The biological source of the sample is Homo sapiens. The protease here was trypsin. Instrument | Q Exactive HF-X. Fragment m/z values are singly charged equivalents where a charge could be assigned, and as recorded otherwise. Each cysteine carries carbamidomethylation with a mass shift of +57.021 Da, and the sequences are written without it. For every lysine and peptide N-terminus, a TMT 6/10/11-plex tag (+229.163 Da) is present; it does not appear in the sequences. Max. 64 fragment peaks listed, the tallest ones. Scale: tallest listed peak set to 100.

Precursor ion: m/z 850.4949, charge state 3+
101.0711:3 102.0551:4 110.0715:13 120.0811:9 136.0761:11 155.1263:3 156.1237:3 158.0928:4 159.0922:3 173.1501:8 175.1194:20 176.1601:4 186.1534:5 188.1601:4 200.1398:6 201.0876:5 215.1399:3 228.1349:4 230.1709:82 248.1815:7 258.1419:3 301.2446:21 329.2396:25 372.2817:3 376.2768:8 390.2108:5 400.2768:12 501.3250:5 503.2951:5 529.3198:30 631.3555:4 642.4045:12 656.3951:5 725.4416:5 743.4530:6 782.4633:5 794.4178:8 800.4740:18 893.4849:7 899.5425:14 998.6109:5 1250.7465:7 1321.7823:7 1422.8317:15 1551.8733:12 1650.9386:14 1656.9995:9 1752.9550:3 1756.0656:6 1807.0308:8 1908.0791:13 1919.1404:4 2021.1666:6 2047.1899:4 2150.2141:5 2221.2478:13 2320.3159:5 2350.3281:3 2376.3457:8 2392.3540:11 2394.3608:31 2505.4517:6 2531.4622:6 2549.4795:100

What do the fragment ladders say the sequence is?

For the precursor at m/z 850.4949 in charge state 3+, the neutral mass is 2548.463 Da.

y ladder from the C-terminus, baseline water + proton = 19.018:
y1 175.1194: +156.1016 = R
y? 390.2108: +215.0914 = possibly N + T, or Q + S (order not shown)
y? 503.2951: +113.0843 = L/I
y? 631.3555: +128.0604 = Q
y? 794.4178: +163.0623 = Y
y? 893.4849: +99.0671 = V
y? 1250.7465: +357.2616 = K(+229.16)
y? 1321.7823: +71.0358 = A
y? 1422.8317: +101.0494 = T
y? 1551.8733: +129.0416 = E
y? 1650.9386: +99.0653 = V
y? 1807.0308: +156.0922 = possibly R, or G + V (order not shown)
y? 1908.0791: +101.0483 = T
y? 2021.1666: +113.0875 = L/I
y? 2150.2141: +129.0475 = E
y? 2221.2478: +71.0337 = A
Spacing between the final y ion and MH+: 328.22 = V with the terminal +229.16

b-ion series, N-terminus onward, starting at 1.007 (a proton):
b1 329.2396: +328.2323 = V with the terminal +229.16
b2 400.2768: +71.0372 = A
b3 529.3198: +129.0430 = E
b4 642.4045: +113.0847 = L/I
b5 743.4530: +101.0485 = T
b6 800.4740: +57.0210 = G
b7 899.5425: +99.0685 = V
b8 998.6109: +99.0684 = V
b? 1656.9995: +658.3886 = an unassigned stretch
b? 1756.0656: +99.0661 = V
b? 1919.1404: +163.0748 = Y
b? 2047.1899: +128.0495 = Q

These steps get as far as VAELTGVVETAKVYQL[215.0914 Da]R, leaving the gaps open. Any L could be I.

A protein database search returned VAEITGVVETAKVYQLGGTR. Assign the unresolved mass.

GGT accounts for the 215.0914 gap (calc. 215.091).
Peptide mass: 2548.463 Da (calculated).

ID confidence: 99%
Fragment matches: y1 175.12, y4 390.21, y5 503.30, y6 631.36, y7 794.42, y8 893.48, y9 1250.75, y10 1321.78, y11 1422.83, y12 1551.87, y13 1650.94, y15 1807.03, y16 1908.08, y17 2021.17, y18 2150.21, y19 2221.25, b1 329.24, b2 400.28, b3 529.32, b4 642.40, b5 743.45, b6 800.47, b7 899.54, b8 998.61, b12 1657.00, b13 1756.07, b14 1919.14, b15 2047.19, y1-17 158.09, b5-18 725.44, b6-18 782.46, a1 301.24, a2 372.28, a3 501.33, prec 2549.48, internal AE 201.09, internal IT 215.14, internal LGG 228.13, immonium Q 101.07, immonium E 102.06, immonium Y 136.08, cleaved tag 230.17